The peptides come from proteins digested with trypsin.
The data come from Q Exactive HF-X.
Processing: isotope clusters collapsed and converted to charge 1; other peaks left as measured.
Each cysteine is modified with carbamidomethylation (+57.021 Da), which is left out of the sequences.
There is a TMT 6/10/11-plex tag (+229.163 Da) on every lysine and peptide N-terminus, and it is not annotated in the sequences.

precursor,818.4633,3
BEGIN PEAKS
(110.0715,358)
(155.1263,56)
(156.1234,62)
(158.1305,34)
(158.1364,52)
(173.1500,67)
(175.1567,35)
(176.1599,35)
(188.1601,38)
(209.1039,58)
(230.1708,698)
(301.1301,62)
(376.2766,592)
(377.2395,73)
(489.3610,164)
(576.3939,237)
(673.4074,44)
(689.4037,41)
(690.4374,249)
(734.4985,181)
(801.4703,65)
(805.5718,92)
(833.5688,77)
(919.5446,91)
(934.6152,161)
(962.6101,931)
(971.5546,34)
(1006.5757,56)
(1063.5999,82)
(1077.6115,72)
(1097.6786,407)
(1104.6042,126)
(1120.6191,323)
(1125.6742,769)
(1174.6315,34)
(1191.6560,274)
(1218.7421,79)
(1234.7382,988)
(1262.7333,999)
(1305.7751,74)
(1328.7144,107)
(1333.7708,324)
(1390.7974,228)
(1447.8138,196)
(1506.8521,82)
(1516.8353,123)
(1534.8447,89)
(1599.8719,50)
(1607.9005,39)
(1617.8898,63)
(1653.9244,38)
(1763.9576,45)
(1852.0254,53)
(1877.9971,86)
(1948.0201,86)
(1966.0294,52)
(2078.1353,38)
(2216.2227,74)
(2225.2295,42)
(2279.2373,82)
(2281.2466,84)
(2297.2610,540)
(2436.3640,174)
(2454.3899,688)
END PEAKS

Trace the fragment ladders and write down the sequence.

The precursor is at m/z 818.4633, its charge is 3+, and its neutral mass is 2452.368 Da.

The y ions, taken from the C-terminus, build up from water plus a proton (19.018):
y1 376.2766: +357.2588 = K(+229.16)
y2 489.3610: +113.0844 = L/I
y3 576.3939: +87.0329 = S
y4 690.4374: +114.0435 = N
y6 919.5446: +229.1072 = possibly Q + T
y7 1006.5757: +87.0311 = S
y8 1063.5999: +57.0242 = G
y9 1120.6191: +57.0192 = G
y10 1191.6560: +71.0369 = A
y11 1328.7144: +137.0584 = H
How far from the last y ion to MH+? 1124.66 = an open gap

Stepping through the b ions from the N-terminus, beginning from a proton (1.007):
b1 377.2395: +376.2322 = F with the terminal +229.16
b2 734.4985: +357.2590 = K(+229.16)
b3 833.5688: +99.0703 = V
b4 962.6101: +129.0413 = E
b5 1125.6742: +163.0641 = Y
b6 1262.7333: +137.0591 = H
b7 1333.7708: +71.0375 = A
b8 1390.7974: +57.0266 = G
b9 1447.8138: +57.0164 = G
b10 1534.8447: +87.0309 = S
b12 1763.9576: +229.1129 = possibly Q + T
b13 1877.9971: +114.0395 = N
Between the last b ion and the whole peptide (MH+ - H2O): 557.37 = an open gap

Partial sequence: FKVEYHAGGS(229.1129 Da)NSLK. Each L may be isoleucine.

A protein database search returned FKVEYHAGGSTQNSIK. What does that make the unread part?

TQ weighs 229.106, for the gap of 229.1129.
The peptide's calculated mass is 2452.368 Da.

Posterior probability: 99%
Annotated peaks: 1262.7333 = b(6) | 1234.7382 = a(6) | 962.6101 = b(4) | 1125.6742 = b(5) | 230.1708 = cleaved tag | 376.2766 = y(1) | 1097.6786 = a(5) | 110.0715 = imm H | 1333.7708 = b(7) | 1120.6191 = y(9) | 1191.6560 = y(10) | 690.4374 = y(4) | 576.3939 = y(3) | 1390.7974 = b(8) | 1447.8138 = b(9) | 734.4985 = b(2) | 489.3610 = y(2) | 934.6152 = a(4) | 1516.8353 = b(10)-H2O | 1328.7144 = y(11) | 805.5718 = a(3) | 919.5446 = y(6) | 1534.8447 = b(10) | 1877.9971 = b(13) | 1063.5999 = y(8) | 1506.8521 = a(10) | 833.5688 = b(3) | 1305.7751 = a(7) | 377.2395 = b(1) | 801.4703 = y(5)-NH3 | 1617.8898 = b(11)-H2O | 301.1301 = int(YH) | 209.1039 = int(HA) | 1006.5757 = y(7) | 1763.9576 = b(12) | 673.4074 = y(4)-NH3 | 1174.6315 = y(10)-NH3